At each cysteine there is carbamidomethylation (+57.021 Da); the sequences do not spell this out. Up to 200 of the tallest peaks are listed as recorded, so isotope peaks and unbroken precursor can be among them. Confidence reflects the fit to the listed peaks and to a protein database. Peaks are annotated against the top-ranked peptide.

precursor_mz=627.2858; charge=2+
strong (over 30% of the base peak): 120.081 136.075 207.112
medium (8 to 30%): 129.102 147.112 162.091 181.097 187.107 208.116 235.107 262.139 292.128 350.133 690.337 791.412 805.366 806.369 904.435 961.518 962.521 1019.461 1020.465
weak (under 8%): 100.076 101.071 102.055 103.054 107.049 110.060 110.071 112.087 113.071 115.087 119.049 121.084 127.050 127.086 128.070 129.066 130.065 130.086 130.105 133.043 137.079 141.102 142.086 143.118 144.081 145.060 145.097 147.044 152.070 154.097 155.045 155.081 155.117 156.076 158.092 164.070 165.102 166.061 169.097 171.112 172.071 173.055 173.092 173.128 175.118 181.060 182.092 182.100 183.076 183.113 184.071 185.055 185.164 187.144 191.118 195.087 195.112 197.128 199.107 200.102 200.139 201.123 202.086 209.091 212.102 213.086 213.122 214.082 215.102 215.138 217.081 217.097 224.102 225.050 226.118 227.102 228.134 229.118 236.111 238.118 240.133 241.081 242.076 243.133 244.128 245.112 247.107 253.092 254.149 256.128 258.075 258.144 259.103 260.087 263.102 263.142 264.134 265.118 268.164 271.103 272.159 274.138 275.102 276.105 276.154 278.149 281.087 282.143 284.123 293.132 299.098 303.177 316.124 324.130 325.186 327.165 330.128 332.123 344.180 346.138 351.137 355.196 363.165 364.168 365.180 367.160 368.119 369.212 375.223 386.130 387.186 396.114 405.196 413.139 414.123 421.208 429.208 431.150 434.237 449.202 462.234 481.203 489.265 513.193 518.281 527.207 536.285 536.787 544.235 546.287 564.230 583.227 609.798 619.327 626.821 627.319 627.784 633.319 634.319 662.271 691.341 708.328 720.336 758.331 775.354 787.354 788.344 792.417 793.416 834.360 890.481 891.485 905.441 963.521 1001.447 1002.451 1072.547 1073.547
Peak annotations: 147.112 is y1 | 262.139 is y2 | 375.223 is y3 | 489.265 is y4 | 546.287 is y5 | 633.319 is y6 | 690.337 is y7 | 805.366 is y8 | 904.435 is y9 | 1019.461 is y10 | 235.107 is b2 | 350.133 is b3 | 449.202 is b4 | 564.230 is b5 | 129.102 is y1-H2O | 130.086 is y1-NH3 | 244.128 is y2-H2O | 245.112 is y2-NH3 | 787.354 is y8-H2O | 788.344 is y8-NH3 | 1001.447 is y10-H2O | 217.097 is b2-H2O | 332.123 is b3-H2O | 207.112 is a2 | 421.208 is a4 | 127.050 is int GS-H2O | 145.060 is int GS | 172.071 is int GN | 173.055 is int DG | 187.107 is int DV-CO | 200.139 is int NI-CO | 201.123 is int ID-CO | 215.102 is int DV | 228.134 is int NI | 229.118 is int ID | 242.076 is int DGS-H2O | 259.103 is int SGN | 260.087 is int DGS | 263.102 is int FD | 316.124 is int GSGN | 330.128 is int DVD | 120.081 is immonium F | 121.084 is immonium F 13C | 130.105 is y1-H2O 13C | 208.116 is a2 13C | 236.111 is b2 13C | 263.142 is y2 13C | 351.137 is b3 13C | 634.319 is y6 13C | 691.341 is y7 13C | 806.369 is y8 13C | 905.441 is y9 13C | 1002.451 is y10-H2O 13C | 1020.465 is y10 13C
ID: SFDVDGSGNIDK
Certainty: 99%
Elemental formula: C52H80N14O22 | Monoisotopic mass: 1252.5572 Da | Matched intensity: 49% | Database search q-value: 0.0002 | Precursor neutral mass: 1252.557 Da | Stretches of unproven order: S1-F2

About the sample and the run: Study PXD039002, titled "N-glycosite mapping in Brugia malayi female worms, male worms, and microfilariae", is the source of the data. The sample was obtained from Brugia malayi. Sample details: material: microfilariae; time: microfilariae; treatment: PNGase F deglycosylation in 18O water; extract: total tryptic peptides (no enrichment). Protein cleavage by trypsin. Note that the data were acquired on Q Exactive with HCD fragmentation.